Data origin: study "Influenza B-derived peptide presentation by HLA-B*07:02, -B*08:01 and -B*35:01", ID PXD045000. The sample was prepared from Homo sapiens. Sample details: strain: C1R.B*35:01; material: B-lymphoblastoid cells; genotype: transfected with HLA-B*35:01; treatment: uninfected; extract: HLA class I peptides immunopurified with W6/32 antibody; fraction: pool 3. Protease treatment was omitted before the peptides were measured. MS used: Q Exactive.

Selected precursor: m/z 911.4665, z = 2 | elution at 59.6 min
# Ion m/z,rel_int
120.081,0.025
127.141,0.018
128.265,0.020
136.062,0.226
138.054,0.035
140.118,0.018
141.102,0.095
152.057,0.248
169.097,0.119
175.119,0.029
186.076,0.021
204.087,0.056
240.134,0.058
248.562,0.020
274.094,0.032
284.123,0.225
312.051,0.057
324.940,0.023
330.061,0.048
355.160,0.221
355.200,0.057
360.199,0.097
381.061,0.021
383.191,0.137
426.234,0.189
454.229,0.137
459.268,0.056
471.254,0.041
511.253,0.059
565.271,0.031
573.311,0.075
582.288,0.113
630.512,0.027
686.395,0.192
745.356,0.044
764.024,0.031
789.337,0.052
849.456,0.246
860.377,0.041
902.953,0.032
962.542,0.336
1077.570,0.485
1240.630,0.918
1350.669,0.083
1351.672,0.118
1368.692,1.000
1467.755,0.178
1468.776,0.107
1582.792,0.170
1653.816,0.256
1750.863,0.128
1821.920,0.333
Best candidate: APADVQYDLYLNVANR, confident, 99%
Modified residues: none
Calculated monoisotopic mass: 1820.9057 Da
Share of listed intensity explained: 84%
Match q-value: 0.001
Measured neutral mass: 1820.918 Da
Interpreted peaks:
m/z 141.102: a2
m/z 169.097: b2
m/z 175.119: y1
m/z 240.134: b3
m/z 284.123: internal PAD
m/z 355.160: b4
m/z 360.199: y3
m/z 383.191: internal PADV
m/z 426.234: a5
m/z 454.229: b5
m/z 459.268: y4
m/z 511.253: internal PADVQ
m/z 573.311: y5
m/z 582.288: b6
m/z 686.395: y6
m/z 745.356: b7
m/z 849.456: y7
m/z 860.377: b8
m/z 902.953: p-NH3++
m/z 962.542: y8
m/z 1077.570: y9
m/z 1240.630: y10
m/z 1350.669: y11-H2O
m/z 1351.672: y11-NH3
m/z 1368.692: y11
m/z 1467.755: y12
m/z 1582.792: y13
m/z 1653.816: y14
m/z 1750.863: y15
m/z 1821.920: p